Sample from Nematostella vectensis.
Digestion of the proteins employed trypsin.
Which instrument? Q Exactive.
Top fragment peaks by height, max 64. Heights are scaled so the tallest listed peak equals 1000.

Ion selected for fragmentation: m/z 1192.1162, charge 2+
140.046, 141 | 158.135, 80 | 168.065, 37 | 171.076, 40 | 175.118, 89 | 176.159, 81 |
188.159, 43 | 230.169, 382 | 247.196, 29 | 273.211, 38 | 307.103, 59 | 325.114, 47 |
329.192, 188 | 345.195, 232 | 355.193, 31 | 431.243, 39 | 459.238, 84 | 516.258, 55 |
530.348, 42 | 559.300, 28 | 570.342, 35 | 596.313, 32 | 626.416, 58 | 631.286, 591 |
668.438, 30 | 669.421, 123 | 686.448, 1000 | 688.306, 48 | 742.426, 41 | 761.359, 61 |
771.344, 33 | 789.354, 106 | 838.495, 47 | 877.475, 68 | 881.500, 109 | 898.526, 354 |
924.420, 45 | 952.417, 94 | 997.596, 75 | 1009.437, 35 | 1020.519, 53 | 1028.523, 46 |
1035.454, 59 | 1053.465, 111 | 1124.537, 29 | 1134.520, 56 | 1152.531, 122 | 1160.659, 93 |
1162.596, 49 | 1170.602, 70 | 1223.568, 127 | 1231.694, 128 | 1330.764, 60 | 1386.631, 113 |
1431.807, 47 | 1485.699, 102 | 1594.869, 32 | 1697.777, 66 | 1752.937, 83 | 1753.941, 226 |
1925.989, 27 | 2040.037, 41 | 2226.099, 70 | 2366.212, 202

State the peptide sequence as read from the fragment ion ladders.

Converting the precursor at m/z 1192.1162 (2+) to neutral mass gives 2382.218 Da.

y series (read from the C-terminus; start 19.018, water plus a proton):
y1 175.118: +156.100 = R
y3 329.192: +154.074 = a gap that fits G + P (order open)
y4 686.448: +357.256 = K(+229.16)
y6 898.526: +212.078 = a gap that fits D + P (order open)
y7 997.596: +99.070 = V
y8 1160.659: +163.063 = Y
y9 1231.694: +71.035 = A
y10 1330.764: +99.070 = V
y11 1431.807: +101.043 = T
y12 1594.869: +163.062 = Y
y14 1752.937: +158.068 = a gap that fits A + S, or G + T (order open)
Remaining mass between the last y ion and MH+: 630.29 = an unassigned stretch

b series (read from the N-terminus; start 1.007, a proton):
b1 345.195: +344.188 = D with the terminal +229.16
b2 459.238: +114.043 = N
b3 516.258: +57.020 = G
b4 631.286: +115.028 = D
b5 688.306: +57.020 = G
b6 789.354: +101.048 = T
b7 952.417: +163.063 = Y
b8 1053.465: +101.048 = T
b9 1152.531: +99.066 = V
b10 1223.568: +71.037 = A
b11 1386.631: +163.063 = Y
b12 1485.699: +99.068 = V
b14 1697.777: +212.078 = a gap that fits D + P (order open)

That gives (+229.16)-DNGDGTYTVAYV[212.078 Da]K(+229.16)[154.074 Da]R; these steps do not settle the rest.

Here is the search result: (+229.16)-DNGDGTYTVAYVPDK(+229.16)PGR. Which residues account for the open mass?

Gap 212.078 -> PD (212.080)
Gap 154.074 -> PG (154.074)
Peptide mass: 2382.222 Da (calculated).

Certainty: 0.99
Peak labels:
y1+ 175.12
y3+ 329.19
y4+ 686.45
y6+ 898.53
y7+ 997.60
y8+ 1160.66
y9+ 1231.69
y10+ 1330.76
y11+ 1431.81
y12+ 1594.87
y14+ 1752.94
b1+ 345.20
b2+ 459.24
b3+ 516.26
b4+ 631.29
b5+ 688.31
b6+ 789.35
b7+ 952.42
b8+ 1053.47
b9+ 1152.53
b10+ 1223.57
b11+ 1386.63
b12+ 1485.70
b14+ 1697.78
y4-H2O+ 668.44
y4-NH3+ 669.42
y6-NH3+ 881.50
b6-H2O+ 771.34
b8-H2O+ 1035.45
b9-H2O+ 1134.52
a2+ 431.24
a6+ 761.36
a7+ 924.42
a9+ 1124.54
int. PDK(+229.16) 570.34
tag ion 230.17